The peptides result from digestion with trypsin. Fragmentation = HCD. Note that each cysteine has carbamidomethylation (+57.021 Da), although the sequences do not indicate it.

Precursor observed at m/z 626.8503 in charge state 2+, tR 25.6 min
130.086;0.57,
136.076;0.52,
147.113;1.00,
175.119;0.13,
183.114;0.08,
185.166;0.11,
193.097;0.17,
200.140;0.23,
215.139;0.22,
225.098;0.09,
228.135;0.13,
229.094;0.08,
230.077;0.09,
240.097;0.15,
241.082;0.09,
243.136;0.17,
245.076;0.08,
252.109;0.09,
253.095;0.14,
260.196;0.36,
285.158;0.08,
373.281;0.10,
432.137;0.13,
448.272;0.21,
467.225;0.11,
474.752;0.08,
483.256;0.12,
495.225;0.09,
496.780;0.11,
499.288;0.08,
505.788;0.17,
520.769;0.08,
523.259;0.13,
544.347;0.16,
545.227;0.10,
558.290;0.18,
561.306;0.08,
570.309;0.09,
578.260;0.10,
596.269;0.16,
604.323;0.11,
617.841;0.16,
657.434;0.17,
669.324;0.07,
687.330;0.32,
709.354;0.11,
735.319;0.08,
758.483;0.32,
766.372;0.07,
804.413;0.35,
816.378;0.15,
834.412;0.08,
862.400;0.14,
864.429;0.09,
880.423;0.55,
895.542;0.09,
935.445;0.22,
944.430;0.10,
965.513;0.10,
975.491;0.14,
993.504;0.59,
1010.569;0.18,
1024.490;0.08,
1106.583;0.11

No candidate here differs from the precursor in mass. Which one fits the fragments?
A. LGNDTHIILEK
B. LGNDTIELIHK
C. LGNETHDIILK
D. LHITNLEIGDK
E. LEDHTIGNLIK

(E)

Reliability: 99%
Assignments: 130.086 y1-NH3, 147.113 y1, 200.140 int NL-CO, 215.139 a2, 225.098 int DH-CO, 228.135 int NL, 243.136 b2, 245.076 int ED, 253.095 int DH, 260.196 y2, 285.158 int IGN, 373.281 y3, 448.272 y8^2+, 467.225 a4, 495.225 b4, 496.780 y9-H2O^2+, 505.788 y9^2+, 544.347 y5, 561.306 y10-H2O^2+, 570.309 y10^2+, 578.260 b5-H2O, 596.269 b5, 617.841 prec-H2O^2+, 657.434 y6, 709.354 b6, 758.483 y7, 766.372 b7, 862.400 b8-H2O, 880.423 b8, 895.542 y8, 965.513 a9, 975.491 b9-H2O, 993.504 b9, 1010.569 y9, 1106.583 b10